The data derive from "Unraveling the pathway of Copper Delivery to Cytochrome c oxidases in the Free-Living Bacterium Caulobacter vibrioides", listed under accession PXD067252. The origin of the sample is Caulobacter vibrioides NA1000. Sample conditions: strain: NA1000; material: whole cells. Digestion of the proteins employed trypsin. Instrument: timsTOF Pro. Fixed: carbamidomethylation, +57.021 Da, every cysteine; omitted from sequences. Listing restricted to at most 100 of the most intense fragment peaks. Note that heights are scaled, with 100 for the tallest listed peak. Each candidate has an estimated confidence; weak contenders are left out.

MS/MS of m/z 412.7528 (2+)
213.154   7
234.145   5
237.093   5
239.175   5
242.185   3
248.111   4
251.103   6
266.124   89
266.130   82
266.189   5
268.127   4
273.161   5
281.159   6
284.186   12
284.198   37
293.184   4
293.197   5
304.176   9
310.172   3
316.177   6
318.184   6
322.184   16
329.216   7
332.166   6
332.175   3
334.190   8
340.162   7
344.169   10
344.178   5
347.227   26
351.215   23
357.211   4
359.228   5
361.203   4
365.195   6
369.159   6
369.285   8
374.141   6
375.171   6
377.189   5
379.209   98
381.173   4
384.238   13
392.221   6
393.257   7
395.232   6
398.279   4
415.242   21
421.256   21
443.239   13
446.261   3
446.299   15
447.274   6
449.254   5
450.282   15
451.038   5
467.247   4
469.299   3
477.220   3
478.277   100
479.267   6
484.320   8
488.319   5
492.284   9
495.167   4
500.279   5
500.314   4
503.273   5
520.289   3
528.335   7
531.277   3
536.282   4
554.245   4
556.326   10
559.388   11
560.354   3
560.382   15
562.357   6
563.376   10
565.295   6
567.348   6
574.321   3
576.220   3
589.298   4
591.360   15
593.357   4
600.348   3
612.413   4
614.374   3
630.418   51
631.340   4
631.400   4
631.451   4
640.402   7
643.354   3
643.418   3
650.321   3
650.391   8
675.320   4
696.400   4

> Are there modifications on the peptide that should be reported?
No, nothing to report.

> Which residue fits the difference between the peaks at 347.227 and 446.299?
For a gap of 99.072, the match is valine (V), with residue mass 99.068.

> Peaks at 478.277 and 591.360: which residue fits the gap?
Delta = 113.083; match: leucine or isoleucine (L/I) (residue mass 113.084).

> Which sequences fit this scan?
{"GHALVISK": "99%"}

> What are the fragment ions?
m/z 234.145: y2+
m/z 248.111: b3-H2O+
m/z 266.124: b3+
m/z 284.198: int. ALV
m/z 322.184: int. HAL
m/z 329.216: y3-H2O+
m/z 347.227: y3+
m/z 351.215: a4+
m/z 361.203: b4-H2O+
m/z 379.209: b4+
m/z 384.238: y7++
m/z 421.256: int. HALV
m/z 446.299: y4+
m/z 450.282: a5+
m/z 478.277: b5+
m/z 559.388: y5+
m/z 591.360: b6+
m/z 612.413: y6-H2O+
m/z 630.418: y6+

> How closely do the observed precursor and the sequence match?
The theoretical value, m/z 412.7531, yields a relative error of -0.7 ppm.

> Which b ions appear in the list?
b3, b4, b5 and b6.